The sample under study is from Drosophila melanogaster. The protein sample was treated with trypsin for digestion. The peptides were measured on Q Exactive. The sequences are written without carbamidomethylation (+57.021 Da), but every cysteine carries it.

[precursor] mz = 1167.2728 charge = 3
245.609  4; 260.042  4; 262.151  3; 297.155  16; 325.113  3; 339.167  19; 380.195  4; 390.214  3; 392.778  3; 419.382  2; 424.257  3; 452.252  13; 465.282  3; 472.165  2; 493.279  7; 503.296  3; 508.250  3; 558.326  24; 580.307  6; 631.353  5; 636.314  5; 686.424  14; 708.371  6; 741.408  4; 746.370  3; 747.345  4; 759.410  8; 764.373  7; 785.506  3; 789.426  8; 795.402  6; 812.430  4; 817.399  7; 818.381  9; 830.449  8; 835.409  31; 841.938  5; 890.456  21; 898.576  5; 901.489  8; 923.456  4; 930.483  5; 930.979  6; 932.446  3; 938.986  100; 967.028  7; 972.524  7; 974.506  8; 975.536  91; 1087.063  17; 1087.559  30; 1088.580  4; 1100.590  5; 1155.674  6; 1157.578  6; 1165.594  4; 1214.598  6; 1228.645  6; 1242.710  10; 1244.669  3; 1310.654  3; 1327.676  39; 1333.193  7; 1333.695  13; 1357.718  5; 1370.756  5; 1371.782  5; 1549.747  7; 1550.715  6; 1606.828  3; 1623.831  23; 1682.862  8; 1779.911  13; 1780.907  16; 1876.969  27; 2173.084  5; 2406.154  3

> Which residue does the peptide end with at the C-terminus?
Arginine, i.e. R.

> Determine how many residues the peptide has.
34 residues long.

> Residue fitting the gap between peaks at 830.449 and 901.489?
With a residue mass of 71.037, alanine (A) matches the gap of 71.040.

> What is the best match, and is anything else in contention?
AGPGPQQQAPPQGIPQAPPPTQQQQAAAQQLQSR
How sure: 0.90

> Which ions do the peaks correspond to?
262.151: y2, 297.155: internal QAP, 380.195: b5, 390.214: y3, 493.279: internal PPQGI, 503.296: y4, 508.250: b6, 631.353: y5, 636.314: b7, 741.408: y6-18, 746.370: b8-18, 747.345: b8-17, 759.410: y6, 764.373: b8, 812.430: y7-18, 817.399: b9-18, 818.381: b9-17, 830.449: y7, 835.409: b9, 841.938: y15^2+, 890.456: y16^2+, 901.489: y8, 930.483: y17-17^2+, 930.979: y17-17^2+ 13C, 938.986: y17^2+, 972.524: y9, 974.506: y18^2+, 1087.063: y20^2+, 1087.559: y20^2+ 13C, 1100.590: y10, 1157.578: b12, 1214.598: b13, 1228.645: y11, 1310.654: b14-17, 1327.676: b14, 1333.193: y25^2+, 1333.695: y25^2+ 13C, 1623.831: b17, 1682.862: y15, 1779.911: y16, 1780.907: y16 13C, 1876.969: y17

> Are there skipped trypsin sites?
Missed sites: 0.

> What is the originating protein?
RE27227p (CstF64, Q86NL1), residues 331 to 364; it is shared, with other genes numbering 1.

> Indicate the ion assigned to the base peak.
m/z 938.986 corresponds to y17^2+, i.e. the last 17 residues (PPPTQQQQAAAQQLQSR), charge 2+.